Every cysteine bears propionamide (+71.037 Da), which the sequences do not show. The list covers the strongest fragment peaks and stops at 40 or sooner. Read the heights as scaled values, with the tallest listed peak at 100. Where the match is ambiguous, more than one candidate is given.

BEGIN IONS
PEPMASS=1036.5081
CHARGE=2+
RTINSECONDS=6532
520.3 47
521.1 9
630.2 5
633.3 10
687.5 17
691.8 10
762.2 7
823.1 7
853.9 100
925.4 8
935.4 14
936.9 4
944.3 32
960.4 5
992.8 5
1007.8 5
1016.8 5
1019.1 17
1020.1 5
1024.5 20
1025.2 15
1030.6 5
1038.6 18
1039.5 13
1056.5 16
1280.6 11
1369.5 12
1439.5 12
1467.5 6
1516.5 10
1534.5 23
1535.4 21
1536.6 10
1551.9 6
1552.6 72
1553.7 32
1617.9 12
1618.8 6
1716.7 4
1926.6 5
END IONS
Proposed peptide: GLQGVTFNDSQYEIPFEK
Chance of being right: 0.99
Mods: none
Theoretical neutral mass: 2070.9898 Da
Error: +5.7 ppm
Share of listed intensity explained: 49%
Backbone bonds with an ion: 10 of 17
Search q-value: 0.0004
Protein's organism: Eubacterium maltosivorans
Observed mass: 2071.002 Da
Order not shown by the fragments: L2-G4, N8-S10, P15-K18
Labelled peaks: 1552.6 b_14 | 520.3 y_4 | 1553.7 b_14 13C | 1534.5 b_14-H2O | 1535.4 b_14-H2O 13C | 1019.1 b_10 | 1439.5 b_13 | 1617.9 y_13 | 1369.5 y_11 | 633.3 y_5 | 1516.5 y_12 | 521.1 y_4 13C | 925.4 y_7 | 762.2 y_6 | 1618.8 y_13 13C | 1007.8 y_17++ | 1020.1 b_10 13C | 1716.7 y_14

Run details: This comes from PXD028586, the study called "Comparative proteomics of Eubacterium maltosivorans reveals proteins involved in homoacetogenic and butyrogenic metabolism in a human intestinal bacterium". The biological source of the sample is Eubacterium maltosivorans. Eubacterium maltosivorans, a human intestinal acetogen, was grown on lactate plus acetate, on H2/CO2, or on glucose to find proteins involved in lactate use and in the Wood-Ljungdahl pathway. Cell proteomes from each growth condition (three biological replicates each) were compared. Recorded for this sample: material: cells; time: late exponential phase. Proteins were cut into peptides with trypsin. The instrument in this experiment was LTQ Orbitrap; ions were fragmented by CID. The fragment scans are low resolution (about ±0.5 m/z).